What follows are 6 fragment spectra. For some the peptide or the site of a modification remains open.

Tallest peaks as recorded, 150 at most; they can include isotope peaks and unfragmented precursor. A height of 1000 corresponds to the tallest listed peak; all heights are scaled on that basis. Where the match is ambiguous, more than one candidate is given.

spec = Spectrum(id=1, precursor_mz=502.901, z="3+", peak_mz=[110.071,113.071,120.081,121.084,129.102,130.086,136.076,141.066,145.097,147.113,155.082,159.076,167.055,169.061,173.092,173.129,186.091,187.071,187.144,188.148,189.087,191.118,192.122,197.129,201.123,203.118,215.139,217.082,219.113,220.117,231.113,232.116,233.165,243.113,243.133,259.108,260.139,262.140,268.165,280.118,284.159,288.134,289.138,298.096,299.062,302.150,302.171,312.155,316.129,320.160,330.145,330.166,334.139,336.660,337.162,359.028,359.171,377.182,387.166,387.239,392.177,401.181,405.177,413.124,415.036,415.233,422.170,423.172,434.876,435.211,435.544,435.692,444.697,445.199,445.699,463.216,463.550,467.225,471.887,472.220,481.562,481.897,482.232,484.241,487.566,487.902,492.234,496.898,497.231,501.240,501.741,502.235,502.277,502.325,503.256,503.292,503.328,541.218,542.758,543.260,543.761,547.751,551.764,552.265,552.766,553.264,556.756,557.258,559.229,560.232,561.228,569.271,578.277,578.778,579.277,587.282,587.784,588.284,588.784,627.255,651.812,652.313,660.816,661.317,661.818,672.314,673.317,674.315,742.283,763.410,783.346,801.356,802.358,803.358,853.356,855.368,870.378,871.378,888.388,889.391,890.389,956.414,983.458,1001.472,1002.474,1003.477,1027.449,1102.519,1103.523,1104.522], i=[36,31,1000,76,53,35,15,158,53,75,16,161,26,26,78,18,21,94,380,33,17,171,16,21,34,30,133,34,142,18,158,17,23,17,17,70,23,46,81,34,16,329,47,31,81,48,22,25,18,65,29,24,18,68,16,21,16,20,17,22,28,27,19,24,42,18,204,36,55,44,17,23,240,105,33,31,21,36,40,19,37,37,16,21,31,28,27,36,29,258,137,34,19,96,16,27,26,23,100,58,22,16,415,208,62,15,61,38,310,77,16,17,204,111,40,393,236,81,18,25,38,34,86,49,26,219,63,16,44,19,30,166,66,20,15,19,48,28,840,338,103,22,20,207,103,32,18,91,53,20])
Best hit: GT[Formyl]FATLSELHC[Carbamidomethyl]DK (prob. 50%); else [Formyl]-GTFATLSELHC[Carbamidomethyl]DK (prob. 40%)
Precursor neutral mass: 1505.681 Da
Peak identities (first sequence): y1 at 147.11; y2 at 262.14; y3 at 422.17; y4 at 559.23; y4^2 at 280.12; y5 at 672.31; y5^2 at 336.66; y6 at 801.36; y6^2 at 401.18; y7 at 888.39; y7^2 at 444.70; y8 at 1001.47; y8^2 at 501.24; y9 at 1102.52; y9^2 at 551.76; y10^2 at 587.28; y11^2 at 660.82; b2 at 187.07; b3 at 334.14; b4 at 405.18; y1-H2O at 129.10; y1-NH3 at 130.09; y4-H2O at 541.22; y6-H2O at 783.35; y6-H2O^2 at 392.18; y7-H2O at 870.38; y7-H2O^2 at 435.69; y8-H2O at 983.46; y8-H2O^2 at 492.23; y9-H2O^2 at 542.76; y10-H2O^2 at 578.28; y11-H2O^2 at 651.81; b2-H2O at 169.06; b3-H2O at 316.13; b4-H2O at 387.17; a2 at 159.08; a4 at 377.18; parent-H2O^3 at 496.90; AT-CO internal at 145.10; AT-H2O internal at 155.08; AT internal at 173.09; LS-CO internal at 173.13; TL-CO internal at 187.14; SE-CO internal at 189.09; FA-CO internal at 191.12; TL-H2O internal at 197.13; LS internal at 201.12; TL internal at 215.14; SE internal at 217.08; FA internal at 219.11; EL internal at 243.13; TLS-H2O internal at 284.16; HC[Carbamidomethyl] internal at 298.10; FAT-H2O internal at 302.15; TLS internal at 302.17; LSE-H2O internal at 312.16; FAT internal at 320.16; LSE internal at 330.17; HC[Carbamidomethyl]D internal at 413.12; SELH internal at 467.23; immonium H at 110.07; immonium F at 120.08; immonium F isotope at 121.08; TL-CO internal isotope at 188.15; FA-CO internal isotope at 192.12; FA internal isotope at 220.12; y5^2 isotope at 337.16; y3 isotope at 423.17; y7^2 isotope at 445.20; y7^2 2nd isotope at 445.70; parent-H2O^3 isotope at 497.23; y8^2 isotope at 501.74; y9-H2O^2 isotope at 543.26; y9-H2O^2 2nd isotope at 543.76; y9^2 isotope at 552.27; y9^2 2nd isotope at 552.77; y9^2 3rd isotope at 553.26; y4 isotope at 560.23; y10-H2O^2 isotope at 578.78; y10-H2O^2 2nd isotope at 579.28; y10^2 isotope at 587.78; y10^2 2nd isotope at 588.28; y10^2 3rd isotope at 588.78; y11-H2O^2 isotope at 652.31; y11^2 isotope at 661.32; y11^2 2nd isotope at 661.82; y5 isotope at 673.32; y5 2nd isotope at 674.32; y6 isotope at 802.36; y6 2nd isotope at 803.36; y7-H2O isotope at 871.38; y7 isotope at 889.39; y7 2nd isotope at 890.39; y8 isotope at 1002.47; y8 2nd isotope at 1003.48; y9 isotope at 1103.52; y9 2nd isotope at 1104.52

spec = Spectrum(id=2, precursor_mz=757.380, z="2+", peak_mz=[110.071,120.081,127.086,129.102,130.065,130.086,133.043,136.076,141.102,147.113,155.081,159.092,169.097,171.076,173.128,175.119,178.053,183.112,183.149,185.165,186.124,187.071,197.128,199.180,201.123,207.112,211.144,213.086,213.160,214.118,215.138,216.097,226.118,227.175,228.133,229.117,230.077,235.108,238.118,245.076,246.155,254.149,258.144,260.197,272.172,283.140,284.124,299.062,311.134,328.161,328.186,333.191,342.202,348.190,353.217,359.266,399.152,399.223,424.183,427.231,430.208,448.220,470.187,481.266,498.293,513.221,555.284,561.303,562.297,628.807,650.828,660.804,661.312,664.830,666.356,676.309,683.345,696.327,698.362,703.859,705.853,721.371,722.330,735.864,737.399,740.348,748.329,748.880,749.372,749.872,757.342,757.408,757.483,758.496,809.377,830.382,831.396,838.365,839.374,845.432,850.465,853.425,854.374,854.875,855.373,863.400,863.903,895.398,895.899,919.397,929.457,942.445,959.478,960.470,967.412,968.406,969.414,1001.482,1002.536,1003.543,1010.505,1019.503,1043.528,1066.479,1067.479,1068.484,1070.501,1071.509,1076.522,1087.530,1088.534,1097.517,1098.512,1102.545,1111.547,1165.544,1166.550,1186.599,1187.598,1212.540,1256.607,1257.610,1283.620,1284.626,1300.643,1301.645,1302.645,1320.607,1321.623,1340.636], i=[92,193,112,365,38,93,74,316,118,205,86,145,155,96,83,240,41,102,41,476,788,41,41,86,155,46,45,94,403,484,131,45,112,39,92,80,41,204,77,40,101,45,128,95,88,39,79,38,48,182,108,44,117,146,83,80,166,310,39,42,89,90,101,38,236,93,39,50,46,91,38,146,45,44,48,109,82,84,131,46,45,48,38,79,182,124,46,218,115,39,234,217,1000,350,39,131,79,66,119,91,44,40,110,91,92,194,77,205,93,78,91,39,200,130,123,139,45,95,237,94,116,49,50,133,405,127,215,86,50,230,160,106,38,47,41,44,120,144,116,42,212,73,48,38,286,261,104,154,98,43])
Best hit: NVNVQNFHIS[Formyl]WK (prob. 90%)
Elemental formula: C69H100N20O19
Bond coverage: 10 of 11
Precursor neutral mass: 1512.745 Da
Stretches of unproven order: N1-V2
Peak identities: y1 at 147.11; y2 at 333.19; y3 at 448.22; y4 at 561.30; y5 at 698.36; y6 at 845.43; y7 at 959.48; y8 at 1087.53; y9 at 1186.60; y10 at 1300.64; y10^2 at 650.83; b2 at 214.12; b3 at 328.16; b4 at 427.23; b5 at 555.28; y1-H2O at 129.10; y1-NH3 at 130.09; y3-H2O at 430.21; y7-NH3 at 942.45; y8-NH3 at 1070.50; y10-NH3 at 1283.62; b3-NH3 at 311.13; a2 at 186.12; immonium H at 110.07; immonium F at 120.08; immonium W at 159.09; y8-NH3 isotope at 1071.51; y8 isotope at 1088.53; y9 isotope at 1187.60; y10-NH3 isotope at 1284.63; y10 isotope at 1301.65; y10 2nd isotope at 1302.65

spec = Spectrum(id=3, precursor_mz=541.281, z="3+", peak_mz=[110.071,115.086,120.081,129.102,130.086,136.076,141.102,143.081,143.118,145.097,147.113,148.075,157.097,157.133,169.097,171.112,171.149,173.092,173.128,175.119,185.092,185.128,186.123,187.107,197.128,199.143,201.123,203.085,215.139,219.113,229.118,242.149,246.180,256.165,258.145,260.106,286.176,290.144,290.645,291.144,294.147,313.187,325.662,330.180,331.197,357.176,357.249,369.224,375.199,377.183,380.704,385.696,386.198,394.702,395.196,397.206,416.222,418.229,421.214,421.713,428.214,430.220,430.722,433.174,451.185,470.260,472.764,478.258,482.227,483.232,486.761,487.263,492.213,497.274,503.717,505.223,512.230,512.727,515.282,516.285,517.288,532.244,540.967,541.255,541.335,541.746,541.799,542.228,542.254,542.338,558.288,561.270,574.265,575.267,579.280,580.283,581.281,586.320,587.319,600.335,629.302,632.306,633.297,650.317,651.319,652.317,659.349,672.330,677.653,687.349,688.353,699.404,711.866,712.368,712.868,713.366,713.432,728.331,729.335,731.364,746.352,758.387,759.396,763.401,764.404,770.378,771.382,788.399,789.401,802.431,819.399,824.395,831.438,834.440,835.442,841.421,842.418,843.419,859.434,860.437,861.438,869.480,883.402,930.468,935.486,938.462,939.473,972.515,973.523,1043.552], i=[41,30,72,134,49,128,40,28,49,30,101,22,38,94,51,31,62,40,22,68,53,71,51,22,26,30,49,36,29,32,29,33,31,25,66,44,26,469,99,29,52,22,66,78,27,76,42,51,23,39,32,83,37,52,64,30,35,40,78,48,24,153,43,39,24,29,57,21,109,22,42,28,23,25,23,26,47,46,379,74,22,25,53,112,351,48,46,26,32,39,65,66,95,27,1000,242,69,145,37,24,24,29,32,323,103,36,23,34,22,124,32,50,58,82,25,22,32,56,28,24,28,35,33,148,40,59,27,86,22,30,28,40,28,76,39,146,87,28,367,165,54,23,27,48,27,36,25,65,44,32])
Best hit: MQK[Carbamidomethyl]EITALAPSTM[Oxidation]K (prob. 65%); else MQKE[Carbamidomethyl]ITALAPSTM[Oxidation]K (prob. 10%); else other (prob. 25%)
Precursor neutral mass: 1620.821 Da
Peak identities (first sequence): y1 at 147.11; y2 at 294.15; y3 at 395.20; y4 at 482.23; y5 at 579.28; y5^2 at 290.14; y6 at 650.32; y6^2 at 325.66; y7 at 763.40; y8 at 834.44; y9 at 935.49; b2 at 260.11; b4 at 574.27; b5 at 687.35; b6 at 788.40; b6^2 at 394.70; b7 at 859.43; b7^2 at 430.22; b8 at 972.52; b8^2 at 486.76; b9 at 1043.55; y1-H2O at 129.10; y1-NH3 at 130.09; y3-CH4SO at 331.20; y3-H2O at 377.18; y4-CH4SO at 418.23; y5-CH4SO at 515.28; y5-H2O at 561.27; y5-CH4SO^2 at 258.15; y6-CH4SO at 586.32; y6-H2O at 632.31; y7-CH4SO at 699.40; b6-H2O^2 at 385.70; b7-H2O at 841.42; b7-H2O^2 at 421.21; a7 at 831.44; AP-CO internal at 141.10; TA-CO internal at 145.10; PS-CO internal at 157.10; AL-CO internal at 157.13; AP internal at 169.10; TA internal at 173.09; PS internal at 185.09; AL internal at 185.13; IT-H2O internal at 197.13; IT internal at 215.14; ALA internal at 256.17; ITA internal at 286.18; APST internal at 357.18; PSTM[Oxidation] internal at 433.17; y5^2 isotope at 290.65; y5^2 2nd isotope at 291.14; b6-H2O^2 isotope at 386.20; b7-H2O^2 isotope at 421.71; b7^2 isotope at 430.72; y4 isotope at 483.23; b8^2 isotope at 487.26; y5-CH4SO isotope at 516.29; y5-CH4SO 2nd isotope at 517.29; b4 isotope at 575.27; y5 isotope at 580.28; y5 2nd isotope at 581.28; y6-CH4SO isotope at 587.32; y6 isotope at 651.32; y6 2nd isotope at 652.32; b5 isotope at 688.35; y7 isotope at 764.40; b6 isotope at 789.40; y8 isotope at 835.44; b7-H2O isotope at 842.42; b7-H2O 2nd isotope at 843.42; b7 isotope at 860.44; b7 2nd isotope at 861.44; b8 isotope at 973.52

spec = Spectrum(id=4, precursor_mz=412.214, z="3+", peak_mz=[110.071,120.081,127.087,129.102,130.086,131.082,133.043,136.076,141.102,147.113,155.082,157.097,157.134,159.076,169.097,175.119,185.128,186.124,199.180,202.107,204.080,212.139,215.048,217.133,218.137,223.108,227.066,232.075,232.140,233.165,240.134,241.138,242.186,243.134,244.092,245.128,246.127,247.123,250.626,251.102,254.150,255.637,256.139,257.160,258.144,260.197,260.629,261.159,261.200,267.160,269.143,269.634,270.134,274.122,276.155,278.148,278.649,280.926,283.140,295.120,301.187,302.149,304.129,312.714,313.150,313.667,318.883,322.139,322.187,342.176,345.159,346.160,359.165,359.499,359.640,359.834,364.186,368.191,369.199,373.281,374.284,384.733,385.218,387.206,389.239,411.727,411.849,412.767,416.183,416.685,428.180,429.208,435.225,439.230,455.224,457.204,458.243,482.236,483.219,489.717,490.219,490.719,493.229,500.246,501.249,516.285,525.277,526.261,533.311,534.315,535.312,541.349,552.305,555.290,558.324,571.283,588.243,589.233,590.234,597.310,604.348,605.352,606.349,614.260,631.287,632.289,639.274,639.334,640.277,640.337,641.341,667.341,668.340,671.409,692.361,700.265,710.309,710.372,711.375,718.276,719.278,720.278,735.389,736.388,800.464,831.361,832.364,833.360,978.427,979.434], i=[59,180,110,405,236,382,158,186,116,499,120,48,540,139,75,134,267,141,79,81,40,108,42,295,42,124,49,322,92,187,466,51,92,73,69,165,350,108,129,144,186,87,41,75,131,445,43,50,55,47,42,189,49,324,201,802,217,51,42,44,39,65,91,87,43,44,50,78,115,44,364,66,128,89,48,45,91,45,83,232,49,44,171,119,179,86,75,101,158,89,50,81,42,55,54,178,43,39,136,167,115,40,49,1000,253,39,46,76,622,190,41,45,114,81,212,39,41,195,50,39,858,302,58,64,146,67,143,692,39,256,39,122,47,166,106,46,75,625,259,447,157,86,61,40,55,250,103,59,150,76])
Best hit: AK[Carbamidomethyl]QDMAC[Carbamidomethyl]LLK (prob. 45%); else [Carbamidomethyl]-AKQDMAC[Carbamidomethyl]LLK (prob. 25%); else other (prob. 30%)
Precursor neutral mass: 1233.620 Da
Peak identities (first sequence): y1 at 147.11; y2 at 260.20; y3 at 373.28; y4 at 533.31; y4^2 at 267.16; y5 at 604.35; y6 at 735.39; b2 at 257.16; b3 at 385.22; b4 at 500.25; b4^2 at 250.63; b5 at 631.29; y1-H2O at 129.10; y1-NH3 at 130.09; y2-H2O at 242.19; y4-NH3 at 516.29; b2-NH3 at 240.13; b2-H2O^2 at 120.08; b4-H2O at 482.24; b4-NH3 at 483.22; b5-NH3 at 614.26; AC[Carbamidomethyl]L internal at 345.16; C[Carbamidomethyl]LL internal at 387.21; K[Carbamidomethyl]QD internal at 429.21; AC[Carbamidomethyl]LL internal at 458.24; immonium C(cam) at 133.04; b2-NH3 isotope at 241.14; y2 isotope at 261.20; AC[Carbamidomethyl]L internal isotope at 346.16; y3 isotope at 374.28; b4 isotope at 501.25; y4 isotope at 534.32; y5 isotope at 605.35; b5 isotope at 632.29; y6 isotope at 736.39

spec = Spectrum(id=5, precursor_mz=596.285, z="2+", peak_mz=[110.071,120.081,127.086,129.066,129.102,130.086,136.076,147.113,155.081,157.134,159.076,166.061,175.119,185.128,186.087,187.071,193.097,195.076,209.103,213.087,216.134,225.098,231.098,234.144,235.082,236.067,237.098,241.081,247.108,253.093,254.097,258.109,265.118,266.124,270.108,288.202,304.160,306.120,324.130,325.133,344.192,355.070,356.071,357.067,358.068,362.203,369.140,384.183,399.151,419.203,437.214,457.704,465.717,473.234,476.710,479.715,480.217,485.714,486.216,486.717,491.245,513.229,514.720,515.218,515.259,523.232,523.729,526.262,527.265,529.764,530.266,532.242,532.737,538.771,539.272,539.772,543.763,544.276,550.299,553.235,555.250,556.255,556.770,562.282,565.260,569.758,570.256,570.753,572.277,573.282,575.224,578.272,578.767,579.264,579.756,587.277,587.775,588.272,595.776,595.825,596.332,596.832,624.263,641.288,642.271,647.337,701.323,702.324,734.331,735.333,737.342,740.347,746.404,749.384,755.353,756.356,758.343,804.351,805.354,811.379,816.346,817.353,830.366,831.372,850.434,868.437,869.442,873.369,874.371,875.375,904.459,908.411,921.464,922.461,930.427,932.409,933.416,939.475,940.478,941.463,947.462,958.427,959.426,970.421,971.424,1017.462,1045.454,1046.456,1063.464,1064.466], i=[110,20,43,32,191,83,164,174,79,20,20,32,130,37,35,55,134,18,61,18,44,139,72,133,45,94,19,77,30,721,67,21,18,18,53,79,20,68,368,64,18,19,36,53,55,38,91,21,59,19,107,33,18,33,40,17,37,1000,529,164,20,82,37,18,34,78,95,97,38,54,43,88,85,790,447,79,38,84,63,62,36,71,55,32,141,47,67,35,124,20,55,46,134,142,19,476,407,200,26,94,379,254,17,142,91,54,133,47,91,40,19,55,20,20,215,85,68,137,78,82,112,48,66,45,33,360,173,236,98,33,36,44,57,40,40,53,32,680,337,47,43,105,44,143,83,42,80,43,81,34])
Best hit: DHALLEEQSK + a sodium ion in place of a proton (+21.982 Da) (site open) (prob. 90%)
Precursor neutral mass: 1190.555 Da
Peak identities: y1 at 147.11; y2 at 234.14; y3 at 362.20; y4 at 491.25; y5 at 642.27; y6 at 755.35; y7 at 868.44; y8 at 939.48; y9^2 at 538.77; b2 at 253.09; b3 at 324.13; b4 at 437.21; b5 at 550.30; b6 at 701.32; b7 at 830.37; b8 at 958.43; b8^2 at 479.72; b9 at 1045.45; b9^2 at 523.23; y1-H2O at 129.10; y1-NH3 at 130.09; y2-H2O at 216.13; y3-H2O at 344.19; y4-H2O at 473.23; y5-H2O at 624.26; y6-H2O at 737.34; y7-H2O at 850.43; y8-H2O at 921.46; y9-H2O^2 at 529.76; b2-H2O at 235.08; b3-H2O at 306.12; b4-H2O at 419.20; b9-NH3^2 at 514.72; a2 at 225.10; a8 at 930.43; a9 at 1017.46; parent-H2O^2 at 587.28; AL-CO internal at 157.13; AL internal at 185.13; HA internal at 209.10; EQ internal at 258.11; LE[Cation:Na] internal at 265.12; immonium H at 110.07; b2 isotope at 254.10; b3 isotope at 325.13; b9-NH3^2 isotope at 515.22; b9^2 isotope at 523.73; y9-H2O^2 isotope at 530.27; y9^2 isotope at 539.27; y9^2 2nd isotope at 539.77; parent-H2O^2 isotope at 587.78; parent-H2O^2 2nd isotope at 588.27; b6 isotope at 702.32; y6 isotope at 756.36; b7 isotope at 831.37; y7 isotope at 869.44; y8-H2O isotope at 922.46; y8 isotope at 940.48; b8 isotope at 959.43; b9 isotope at 1046.46

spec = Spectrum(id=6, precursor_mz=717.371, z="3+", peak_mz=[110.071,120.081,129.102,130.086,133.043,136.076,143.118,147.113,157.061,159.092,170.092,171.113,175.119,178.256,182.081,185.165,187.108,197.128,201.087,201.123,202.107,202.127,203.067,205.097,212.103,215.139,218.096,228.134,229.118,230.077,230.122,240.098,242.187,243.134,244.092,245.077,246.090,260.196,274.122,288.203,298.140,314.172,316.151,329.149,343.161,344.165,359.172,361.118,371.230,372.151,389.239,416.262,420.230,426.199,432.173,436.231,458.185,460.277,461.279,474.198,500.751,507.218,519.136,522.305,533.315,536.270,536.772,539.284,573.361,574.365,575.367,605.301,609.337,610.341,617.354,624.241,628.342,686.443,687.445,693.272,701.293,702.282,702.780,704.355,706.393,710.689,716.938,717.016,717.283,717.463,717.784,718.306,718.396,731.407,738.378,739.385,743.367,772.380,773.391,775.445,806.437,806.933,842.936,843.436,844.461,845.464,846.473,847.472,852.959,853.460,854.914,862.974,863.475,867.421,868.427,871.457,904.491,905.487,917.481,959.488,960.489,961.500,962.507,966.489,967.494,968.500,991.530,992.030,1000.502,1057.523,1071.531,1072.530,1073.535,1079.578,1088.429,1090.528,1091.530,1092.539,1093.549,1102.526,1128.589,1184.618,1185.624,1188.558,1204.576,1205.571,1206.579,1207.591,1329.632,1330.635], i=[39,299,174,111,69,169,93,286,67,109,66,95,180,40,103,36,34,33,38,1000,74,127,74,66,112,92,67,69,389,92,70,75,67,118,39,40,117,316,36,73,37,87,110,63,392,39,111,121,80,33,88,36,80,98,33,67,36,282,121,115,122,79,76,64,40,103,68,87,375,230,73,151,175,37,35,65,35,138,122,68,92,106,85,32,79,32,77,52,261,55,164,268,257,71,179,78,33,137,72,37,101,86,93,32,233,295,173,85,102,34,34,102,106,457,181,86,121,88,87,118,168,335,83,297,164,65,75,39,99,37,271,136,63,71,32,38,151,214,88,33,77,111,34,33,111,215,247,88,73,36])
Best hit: unassigned
Precursor neutral mass: 2149.091 Da

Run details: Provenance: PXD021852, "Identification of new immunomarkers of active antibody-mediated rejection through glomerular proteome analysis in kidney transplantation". Derived from Homo sapiens. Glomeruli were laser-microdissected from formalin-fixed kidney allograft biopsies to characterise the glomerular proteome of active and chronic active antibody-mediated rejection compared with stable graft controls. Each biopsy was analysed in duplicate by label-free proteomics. enzyme=trypsin. MS/MS acquired on Orbitrap Fusion Lumos.